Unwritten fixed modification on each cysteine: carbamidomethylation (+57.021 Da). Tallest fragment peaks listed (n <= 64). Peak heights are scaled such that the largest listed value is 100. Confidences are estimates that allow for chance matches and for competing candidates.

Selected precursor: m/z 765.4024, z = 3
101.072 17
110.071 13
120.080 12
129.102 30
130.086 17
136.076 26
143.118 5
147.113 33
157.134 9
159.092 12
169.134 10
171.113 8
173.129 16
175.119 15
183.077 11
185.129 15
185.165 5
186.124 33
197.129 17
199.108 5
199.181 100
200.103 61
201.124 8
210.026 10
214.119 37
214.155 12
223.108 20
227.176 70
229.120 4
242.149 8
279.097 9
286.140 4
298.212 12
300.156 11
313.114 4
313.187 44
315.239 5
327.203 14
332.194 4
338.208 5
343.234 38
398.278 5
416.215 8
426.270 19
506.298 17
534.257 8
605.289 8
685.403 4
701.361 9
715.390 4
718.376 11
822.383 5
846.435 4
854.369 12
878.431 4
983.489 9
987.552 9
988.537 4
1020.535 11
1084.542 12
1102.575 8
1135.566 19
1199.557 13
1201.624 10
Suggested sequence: ILAQILADSGIDTSDM(ox)KYPVK (confident, 99%)
Modifications: oxidation on M16
Elemental formula: C101H168N24O34S
Monoisotopic mass: 2293.1875 Da
Cleavages seen: 10 of 20
Protein: Dynein regulatory complex protein 11 (IQCA1, Q86XH1)
Protein positions: 137-157
Matched peaks: 199.181 [a2], 227.176 [b2], 313.187 [internal LAQ], 343.234 [y3], 147.113 [y1], 129.102 [y1-H2O], 136.076 [imm. Y], 426.270 [b4], 1135.566 [y10-CH4SO], 506.298 [y4], 101.072 [imm. Q], 130.086 [y1-NH3], 1199.557 [y10], 1084.542 [y9], 298.212 [b3], 1020.535 [y9-CH4SO], 300.156 [internal LAD], 983.489 [y8], 534.257 [y9-NH3++], 398.278 [a4], 878.431 [y16++], 286.140 [internal GID]

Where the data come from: Sample: Homo sapiens. Proteins were cut into peptides with trypsin. Note that fragmentation was by HCD.